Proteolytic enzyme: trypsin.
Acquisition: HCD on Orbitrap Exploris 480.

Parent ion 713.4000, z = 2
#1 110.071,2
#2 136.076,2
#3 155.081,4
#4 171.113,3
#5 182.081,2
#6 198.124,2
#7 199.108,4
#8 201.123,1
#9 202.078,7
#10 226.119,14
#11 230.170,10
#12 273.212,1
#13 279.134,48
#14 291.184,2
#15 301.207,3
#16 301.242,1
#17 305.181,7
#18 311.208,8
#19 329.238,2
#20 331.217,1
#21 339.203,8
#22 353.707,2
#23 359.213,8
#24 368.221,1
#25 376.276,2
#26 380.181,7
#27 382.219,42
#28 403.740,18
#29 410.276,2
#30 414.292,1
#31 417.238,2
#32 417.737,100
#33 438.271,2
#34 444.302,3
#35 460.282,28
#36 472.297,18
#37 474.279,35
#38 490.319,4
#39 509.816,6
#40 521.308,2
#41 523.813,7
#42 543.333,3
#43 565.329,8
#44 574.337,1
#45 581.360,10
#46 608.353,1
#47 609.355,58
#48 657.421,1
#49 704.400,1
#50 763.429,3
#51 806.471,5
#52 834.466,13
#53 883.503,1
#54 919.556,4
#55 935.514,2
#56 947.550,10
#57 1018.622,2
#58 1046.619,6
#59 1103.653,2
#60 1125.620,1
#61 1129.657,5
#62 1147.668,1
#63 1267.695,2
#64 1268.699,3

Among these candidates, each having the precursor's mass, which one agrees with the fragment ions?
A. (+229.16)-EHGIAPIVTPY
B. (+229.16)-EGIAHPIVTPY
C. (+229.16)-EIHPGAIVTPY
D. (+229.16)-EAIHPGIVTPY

C; (+229.16)-EIHPGAIVTPY.

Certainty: confident
Peak identities: {"y1 +Y": 182.081, "y2 +P": 279.134, "y3 +T": 380.181, "b1 +(+229.16)-E": 359.213, "b2 +I": 472.297, "b3 +H": 609.355, "b5 +PG": 763.429, "b5^2": 382.219, "b6 +A": 834.466, "b6^2": 417.737, "b7 +I": 947.550, "b7^2": 474.279, "b8 +V": 1046.619, "b8^2": 523.813, "b9 +T": 1147.668, "b9^2": 574.337, "b9-H2O": 1129.657, "b9-H2O^2": 565.329, "a1": 331.217, "a2": 444.302, "a3": 581.360, "a6": 806.471, "a7": 919.556, "a8": 1018.622, "precursor-H2O^2": 704.400, "PG internal": 155.081, "TP-CO internal": 171.113, "TP internal": 199.108, "VT internal": 201.123, "PGA internal": 226.119, "PGAI internal": 339.203, "PGAIV internal": 438.271, "immonium H": 110.071, "immonium Y": 136.076, "intact tag": 230.170}